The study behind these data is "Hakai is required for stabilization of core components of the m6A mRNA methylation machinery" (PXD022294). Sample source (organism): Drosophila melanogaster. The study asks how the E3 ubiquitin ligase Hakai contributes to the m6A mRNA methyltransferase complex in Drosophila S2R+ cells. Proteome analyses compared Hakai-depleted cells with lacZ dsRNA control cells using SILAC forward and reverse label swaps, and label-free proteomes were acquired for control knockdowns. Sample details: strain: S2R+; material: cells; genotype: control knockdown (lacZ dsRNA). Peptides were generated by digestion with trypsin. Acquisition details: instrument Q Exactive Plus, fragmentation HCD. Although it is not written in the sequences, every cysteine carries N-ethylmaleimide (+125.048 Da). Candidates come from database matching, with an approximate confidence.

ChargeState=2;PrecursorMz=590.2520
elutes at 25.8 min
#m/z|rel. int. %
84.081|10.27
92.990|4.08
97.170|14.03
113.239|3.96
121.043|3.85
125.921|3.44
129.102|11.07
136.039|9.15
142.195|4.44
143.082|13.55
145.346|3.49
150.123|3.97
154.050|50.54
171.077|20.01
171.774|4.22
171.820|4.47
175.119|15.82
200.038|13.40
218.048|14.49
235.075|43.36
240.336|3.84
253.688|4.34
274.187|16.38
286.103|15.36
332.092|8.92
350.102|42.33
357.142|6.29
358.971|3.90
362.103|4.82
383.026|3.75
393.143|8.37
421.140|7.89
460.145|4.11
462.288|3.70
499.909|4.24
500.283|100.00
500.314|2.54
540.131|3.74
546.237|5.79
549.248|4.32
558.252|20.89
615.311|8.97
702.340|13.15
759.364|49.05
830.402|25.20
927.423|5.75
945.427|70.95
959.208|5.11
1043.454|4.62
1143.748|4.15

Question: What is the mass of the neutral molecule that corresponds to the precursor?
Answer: 1178.489 Da, the result of (m/z minus 1.00728) times 2.

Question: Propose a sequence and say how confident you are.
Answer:
1. SM[Oxidation]DAGSDPEVR (near certain)

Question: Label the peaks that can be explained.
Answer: 171.08 b2-CH4SO, 175.12 y1, 235.08 b2, 274.19 y2, 286.10 b3-CH4SO, 332.09 b3-H2O, 350.10 b3, 357.14 b4-CH4SO, 393.14 a4, 421.14 b4, 460.15 b5-H2O, 500.28 y4, 558.25 precursor-CH4SO²⁺, 615.31 y5, 702.34 y6, 759.36 y7, 830.40 y8, 927.42 y9-H2O, 945.43 y9

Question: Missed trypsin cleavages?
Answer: No, none.

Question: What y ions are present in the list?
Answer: y1, y2, y4, y5, y6, y7, y8 and y9.